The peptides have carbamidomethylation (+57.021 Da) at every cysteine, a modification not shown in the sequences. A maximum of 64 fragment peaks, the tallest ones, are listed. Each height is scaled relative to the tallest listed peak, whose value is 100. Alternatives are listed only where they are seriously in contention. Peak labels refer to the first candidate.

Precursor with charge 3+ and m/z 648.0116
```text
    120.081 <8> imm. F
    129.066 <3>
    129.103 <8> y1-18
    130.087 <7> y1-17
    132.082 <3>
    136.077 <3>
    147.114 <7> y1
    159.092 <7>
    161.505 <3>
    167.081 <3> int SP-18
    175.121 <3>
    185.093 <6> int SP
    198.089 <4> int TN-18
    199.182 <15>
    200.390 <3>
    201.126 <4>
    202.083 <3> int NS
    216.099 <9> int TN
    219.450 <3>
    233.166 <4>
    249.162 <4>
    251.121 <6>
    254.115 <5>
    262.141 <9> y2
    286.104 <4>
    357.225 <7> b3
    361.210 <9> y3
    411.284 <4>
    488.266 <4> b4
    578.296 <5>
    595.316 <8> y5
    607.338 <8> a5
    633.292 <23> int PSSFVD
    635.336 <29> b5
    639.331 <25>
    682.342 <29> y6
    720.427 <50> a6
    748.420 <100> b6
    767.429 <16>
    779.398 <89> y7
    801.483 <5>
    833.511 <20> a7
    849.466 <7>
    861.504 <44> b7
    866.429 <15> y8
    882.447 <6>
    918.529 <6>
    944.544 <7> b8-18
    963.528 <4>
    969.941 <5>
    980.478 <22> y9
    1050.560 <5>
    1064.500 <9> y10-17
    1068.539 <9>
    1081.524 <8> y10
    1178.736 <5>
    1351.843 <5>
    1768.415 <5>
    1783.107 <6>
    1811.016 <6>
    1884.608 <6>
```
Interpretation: (+43.01)-GKKMFLITNSPSSFVDK
P(correct): 98%
Monoisotopic mass: 1941.0030 Da
Mass error: +5.1 ppm
Matched intensity: 73%
Backbone bonds with an ion: 13 of 16
From protein: 5'-nucleotidase domain-containing protein 3 (NT5DC3, Q86UY8)
Residues: 292-308
Species: Homo sapiens
Order not fixed by the main ion series: G1-K3, S13-F14

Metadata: Derived from Homo sapiens. These are HCD spectra.